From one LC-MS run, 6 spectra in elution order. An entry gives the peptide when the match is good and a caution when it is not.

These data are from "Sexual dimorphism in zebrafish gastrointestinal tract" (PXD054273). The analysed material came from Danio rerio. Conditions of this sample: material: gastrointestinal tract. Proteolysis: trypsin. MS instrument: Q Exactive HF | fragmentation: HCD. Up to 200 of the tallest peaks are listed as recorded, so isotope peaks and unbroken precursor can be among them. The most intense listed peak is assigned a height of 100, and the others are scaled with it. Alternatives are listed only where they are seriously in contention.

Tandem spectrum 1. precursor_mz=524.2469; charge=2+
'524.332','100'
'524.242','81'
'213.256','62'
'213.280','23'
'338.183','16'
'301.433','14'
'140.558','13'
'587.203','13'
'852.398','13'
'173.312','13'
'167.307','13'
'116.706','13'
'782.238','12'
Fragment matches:
- y(2), 338.183
- y(6), 852.398
Putative IDs:
1. HGYGFFYR with an M+1 precursor	65%
2. something unlisted	35%

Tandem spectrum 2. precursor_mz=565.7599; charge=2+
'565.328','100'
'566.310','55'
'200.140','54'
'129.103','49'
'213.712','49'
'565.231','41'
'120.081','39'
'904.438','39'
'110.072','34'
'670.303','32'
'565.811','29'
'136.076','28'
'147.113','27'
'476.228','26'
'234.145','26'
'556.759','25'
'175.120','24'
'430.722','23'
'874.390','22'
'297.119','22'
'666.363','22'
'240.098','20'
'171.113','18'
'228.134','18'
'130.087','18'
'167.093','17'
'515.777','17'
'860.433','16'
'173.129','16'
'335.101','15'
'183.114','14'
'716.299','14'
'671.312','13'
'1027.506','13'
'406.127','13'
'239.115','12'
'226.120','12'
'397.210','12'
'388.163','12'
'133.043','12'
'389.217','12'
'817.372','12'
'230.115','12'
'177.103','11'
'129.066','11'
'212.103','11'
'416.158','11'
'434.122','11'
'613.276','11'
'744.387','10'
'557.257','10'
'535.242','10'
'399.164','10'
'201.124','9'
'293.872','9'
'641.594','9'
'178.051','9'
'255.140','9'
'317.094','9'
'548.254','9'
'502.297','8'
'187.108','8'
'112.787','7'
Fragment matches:
- y(1), 147.113
- y(2), 234.145
- y(3), 397.210
- y(5), 613.276
- y(6), 670.303
- y(7), 817.372
- y(8), 874.390
- y(1)-H2O, 129.103
- y(1)-NH3, 130.087
- b(2)-H2O, 239.115
- b(2)-NH3, 240.098
- b(3)-NH3, 297.119
- b(7)-H2O, 716.299
- p-H2O(2+), 556.759
- imm. F, 120.081
- imm. Y, 136.076
- p-H2O(2+) 13C, 557.257
- y(6) 13C, 671.312
Putative IDs:
1. QQGFGTDYSK	99%
Precursor mass error: +1.1 ppm
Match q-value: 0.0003
Protein match: Beta-hexosaminidase (hexb, A0A8M2BJ34)
Position in protein: 356-365
Cleavage: one end was not made by the enzyme
Residues the ladder does not order: T6-D7

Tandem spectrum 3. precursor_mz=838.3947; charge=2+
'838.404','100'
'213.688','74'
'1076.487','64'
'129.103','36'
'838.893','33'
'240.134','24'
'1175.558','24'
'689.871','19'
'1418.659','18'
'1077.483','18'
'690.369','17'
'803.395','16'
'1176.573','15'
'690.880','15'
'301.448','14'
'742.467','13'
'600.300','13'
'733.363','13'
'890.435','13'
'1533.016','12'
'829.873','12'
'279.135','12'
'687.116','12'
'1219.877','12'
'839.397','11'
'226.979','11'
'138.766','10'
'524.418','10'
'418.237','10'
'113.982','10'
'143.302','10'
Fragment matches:
- y(6), 803.395
- y(7), 890.435
- y(9), 1076.487
- y(10), 1175.558
- y(12), 1418.659
- b(5), 600.300
- y(1)-H2O, 129.103
- b(2)-H2O, 240.134
- p-NH3(2+), 829.873
- y(9) 13C, 1077.483
Putative IDs:
1. EKNEVGESPVW(ox)EEK	25%
2. EKNEVGESP(ox)VWEEK	10%
3. something unlisted	65%
Too few site-determining ions to place the modification firmly.

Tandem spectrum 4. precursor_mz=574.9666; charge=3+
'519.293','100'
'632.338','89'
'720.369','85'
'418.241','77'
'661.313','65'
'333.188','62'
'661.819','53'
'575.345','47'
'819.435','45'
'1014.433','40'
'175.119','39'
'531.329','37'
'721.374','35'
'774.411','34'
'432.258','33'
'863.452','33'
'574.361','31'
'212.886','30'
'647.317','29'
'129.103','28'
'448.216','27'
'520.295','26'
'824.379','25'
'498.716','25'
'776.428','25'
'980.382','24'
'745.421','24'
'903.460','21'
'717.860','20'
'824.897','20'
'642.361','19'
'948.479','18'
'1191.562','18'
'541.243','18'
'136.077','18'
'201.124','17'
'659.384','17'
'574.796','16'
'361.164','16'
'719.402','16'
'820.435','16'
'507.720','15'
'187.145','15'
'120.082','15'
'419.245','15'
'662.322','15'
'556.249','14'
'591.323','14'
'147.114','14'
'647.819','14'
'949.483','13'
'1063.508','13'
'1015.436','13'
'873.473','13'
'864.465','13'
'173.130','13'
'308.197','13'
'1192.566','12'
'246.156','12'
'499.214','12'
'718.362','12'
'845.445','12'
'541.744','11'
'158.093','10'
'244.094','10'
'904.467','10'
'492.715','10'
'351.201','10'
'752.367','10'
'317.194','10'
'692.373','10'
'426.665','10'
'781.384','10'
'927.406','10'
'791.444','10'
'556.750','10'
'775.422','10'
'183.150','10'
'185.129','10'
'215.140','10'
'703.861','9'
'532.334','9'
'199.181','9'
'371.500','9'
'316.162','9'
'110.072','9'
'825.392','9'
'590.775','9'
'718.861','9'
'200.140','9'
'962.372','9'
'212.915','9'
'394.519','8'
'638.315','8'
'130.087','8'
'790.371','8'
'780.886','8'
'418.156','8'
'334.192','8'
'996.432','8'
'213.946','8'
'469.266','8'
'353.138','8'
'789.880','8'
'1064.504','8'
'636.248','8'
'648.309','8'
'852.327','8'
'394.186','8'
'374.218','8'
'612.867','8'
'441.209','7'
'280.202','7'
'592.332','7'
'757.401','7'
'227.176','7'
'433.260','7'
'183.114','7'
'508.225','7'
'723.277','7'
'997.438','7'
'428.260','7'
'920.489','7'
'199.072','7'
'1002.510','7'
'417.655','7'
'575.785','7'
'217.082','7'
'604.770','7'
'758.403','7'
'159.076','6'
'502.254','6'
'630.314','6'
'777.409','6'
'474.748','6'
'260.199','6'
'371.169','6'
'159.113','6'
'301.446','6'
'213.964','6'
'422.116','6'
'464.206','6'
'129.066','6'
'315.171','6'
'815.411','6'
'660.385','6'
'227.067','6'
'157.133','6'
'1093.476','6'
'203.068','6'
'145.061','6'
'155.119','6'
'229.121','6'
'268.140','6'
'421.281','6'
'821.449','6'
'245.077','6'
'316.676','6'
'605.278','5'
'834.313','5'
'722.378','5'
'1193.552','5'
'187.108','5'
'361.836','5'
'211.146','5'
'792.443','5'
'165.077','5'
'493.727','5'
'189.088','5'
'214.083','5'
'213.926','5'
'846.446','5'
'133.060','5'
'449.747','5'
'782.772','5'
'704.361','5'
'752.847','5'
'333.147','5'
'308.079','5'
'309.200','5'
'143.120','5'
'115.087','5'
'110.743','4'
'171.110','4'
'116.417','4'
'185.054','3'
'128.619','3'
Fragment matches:
- y(1), 175.119
- y(2), 246.156
- y(3), 317.194
- y(4), 418.241
- y(5), 531.329
- y(6), 659.384
- y(7), 774.411
- y(8), 903.460
- b(4), 428.260
- b(5), 591.323
- b(6), 720.369
- b(7), 819.435
- b(8), 948.479
- b(8)(2+), 474.748
- b(9), 1063.508
- b(10), 1191.562
- y(1)-NH3, 158.093
- y(6)-NH3, 642.361
- a(6), 692.373
- a(7), 791.444
- a(8), 920.489
- imm. Y, 136.077
- y(4) 13C, 419.245
- y(5) 13C, 532.334
- b(5) 13C, 592.332
- y(6) 13C, 660.385
- b(6) 13C, 721.374
- b(6) 13C2, 722.378
- a(7) 13C, 792.443
- b(7) 13C, 820.435
- y(8) 13C, 904.467
- b(8) 13C, 949.483
- b(9) 13C, 1064.504
- b(10) 13C, 1192.566
Putative IDs:
1. RLGTYEVEDQITAAR with an M+1 precursor	99%
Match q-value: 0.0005
Protein match: Acta1 protein (dpp4, B5DDZ4)
Position in protein: 578-592
Residues the ladder does not order: R1-T4

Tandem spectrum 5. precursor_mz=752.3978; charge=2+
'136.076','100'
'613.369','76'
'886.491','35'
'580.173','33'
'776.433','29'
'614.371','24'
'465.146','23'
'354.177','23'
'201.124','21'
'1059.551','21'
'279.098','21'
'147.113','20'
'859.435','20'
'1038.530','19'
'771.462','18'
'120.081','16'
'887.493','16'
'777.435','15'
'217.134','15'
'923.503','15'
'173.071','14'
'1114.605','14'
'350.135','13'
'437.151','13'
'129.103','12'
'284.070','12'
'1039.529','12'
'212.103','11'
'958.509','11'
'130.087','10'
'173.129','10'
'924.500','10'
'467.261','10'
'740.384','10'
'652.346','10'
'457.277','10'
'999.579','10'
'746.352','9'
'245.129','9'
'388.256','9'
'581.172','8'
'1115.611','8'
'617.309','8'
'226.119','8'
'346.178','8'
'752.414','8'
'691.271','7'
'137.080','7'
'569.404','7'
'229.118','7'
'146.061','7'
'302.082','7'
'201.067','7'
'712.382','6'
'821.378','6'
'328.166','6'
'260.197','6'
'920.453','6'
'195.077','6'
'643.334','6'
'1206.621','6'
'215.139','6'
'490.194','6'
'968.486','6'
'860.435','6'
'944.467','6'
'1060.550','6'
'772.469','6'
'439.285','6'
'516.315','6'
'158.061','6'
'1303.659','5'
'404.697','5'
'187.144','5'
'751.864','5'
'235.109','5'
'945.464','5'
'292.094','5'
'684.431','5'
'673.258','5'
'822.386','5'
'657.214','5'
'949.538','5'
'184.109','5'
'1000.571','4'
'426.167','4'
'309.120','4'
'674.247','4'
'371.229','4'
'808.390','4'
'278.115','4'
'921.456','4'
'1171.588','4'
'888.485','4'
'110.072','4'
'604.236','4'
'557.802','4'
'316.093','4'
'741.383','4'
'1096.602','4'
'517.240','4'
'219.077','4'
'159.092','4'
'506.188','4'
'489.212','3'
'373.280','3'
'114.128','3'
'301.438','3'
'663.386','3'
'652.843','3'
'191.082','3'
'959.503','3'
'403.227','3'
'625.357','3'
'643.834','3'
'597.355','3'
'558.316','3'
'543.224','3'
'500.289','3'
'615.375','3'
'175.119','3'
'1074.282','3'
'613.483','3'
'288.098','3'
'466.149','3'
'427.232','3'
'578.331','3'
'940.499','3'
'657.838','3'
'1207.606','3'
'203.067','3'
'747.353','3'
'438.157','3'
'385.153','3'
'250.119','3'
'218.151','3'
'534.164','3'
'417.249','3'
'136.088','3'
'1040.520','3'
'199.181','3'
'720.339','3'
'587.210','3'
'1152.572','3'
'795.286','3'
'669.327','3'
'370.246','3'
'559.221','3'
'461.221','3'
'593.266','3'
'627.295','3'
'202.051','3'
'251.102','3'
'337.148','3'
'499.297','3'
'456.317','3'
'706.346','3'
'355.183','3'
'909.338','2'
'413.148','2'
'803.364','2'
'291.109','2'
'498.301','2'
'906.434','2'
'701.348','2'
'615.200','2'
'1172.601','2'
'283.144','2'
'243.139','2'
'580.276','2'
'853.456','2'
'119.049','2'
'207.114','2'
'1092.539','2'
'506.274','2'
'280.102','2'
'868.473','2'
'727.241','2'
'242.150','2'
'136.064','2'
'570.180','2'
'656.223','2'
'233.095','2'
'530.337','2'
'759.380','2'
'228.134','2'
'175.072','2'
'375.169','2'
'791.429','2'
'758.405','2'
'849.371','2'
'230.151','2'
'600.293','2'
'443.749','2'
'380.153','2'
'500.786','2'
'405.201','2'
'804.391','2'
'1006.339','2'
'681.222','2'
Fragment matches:
- y(1), 147.113
- y(4), 457.277
- y(5), 617.309
- y(6), 746.352
- y(7), 859.435
- y(8), 958.509
- y(9), 1059.551
- y(10), 1206.621
- y(11)(2+), 652.346
- b(2), 201.124
- y(1)-H2O, 129.103
- y(1)-NH3, 130.087
- y(8)-H2O, 940.499
- y(11)-H2O(2+), 643.334
- b(4)-H2O, 427.232
- a(2), 173.129
- imm. F, 120.081
- y(11)-H2O(2+) 13C, 643.834
- y(11)(2+) 13C, 652.843
- y(6) 13C, 747.353
- y(7) 13C, 860.435
- y(9) 13C, 1060.550
Putative IDs:
1. SLPFTVLEC(cam)PNVK	99%
Precursor mass error: +0.5 ppm
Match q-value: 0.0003
Protein match: Oligosaccharyltransferase complex subunit ostc (ostc, Q7ZWJ3)
Position in protein: 6-18
Cleavage: one end was not made by the enzyme
Residues the ladder does not order: S1-L2, P10-V12

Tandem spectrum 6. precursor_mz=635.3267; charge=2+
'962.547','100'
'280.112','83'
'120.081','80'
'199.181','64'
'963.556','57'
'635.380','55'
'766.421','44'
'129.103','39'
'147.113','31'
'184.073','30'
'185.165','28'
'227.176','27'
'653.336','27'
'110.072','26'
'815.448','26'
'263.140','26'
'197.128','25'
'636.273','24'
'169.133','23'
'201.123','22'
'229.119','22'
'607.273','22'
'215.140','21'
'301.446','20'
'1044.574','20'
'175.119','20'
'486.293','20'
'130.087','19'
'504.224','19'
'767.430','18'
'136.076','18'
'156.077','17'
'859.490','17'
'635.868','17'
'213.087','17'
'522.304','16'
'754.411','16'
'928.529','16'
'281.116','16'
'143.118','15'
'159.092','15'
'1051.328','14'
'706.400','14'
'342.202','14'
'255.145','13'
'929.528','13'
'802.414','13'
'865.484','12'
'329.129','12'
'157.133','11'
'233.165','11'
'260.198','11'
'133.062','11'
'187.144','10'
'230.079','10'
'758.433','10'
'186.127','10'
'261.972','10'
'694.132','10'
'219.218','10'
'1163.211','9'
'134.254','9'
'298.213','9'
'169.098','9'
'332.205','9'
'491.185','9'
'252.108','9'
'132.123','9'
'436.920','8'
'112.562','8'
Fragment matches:
- y(1), 175.119
- y(5), 653.336
- y(6), 766.421
- y(7), 865.484
- y(8), 962.547
- b(4), 504.224
- y(2)-NH3, 255.145
- a(2), 280.112
- imm. F, 120.081
- imm. Y, 136.076
- a(2) 13C, 281.116
- y(6) 13C, 767.430
- y(8) 13C, 963.556
Putative IDs:
1. C(cam)FPVIAYFPR	99%
Precursor mass error: +1.0 ppm
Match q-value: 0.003
Protein match: Glutathione S-transferase rho (gstr, Q1L907)
Position in protein: 172-181
Cleavage: one end was not made by the enzyme
Residues the ladder does not order: C1-F2, A6-P9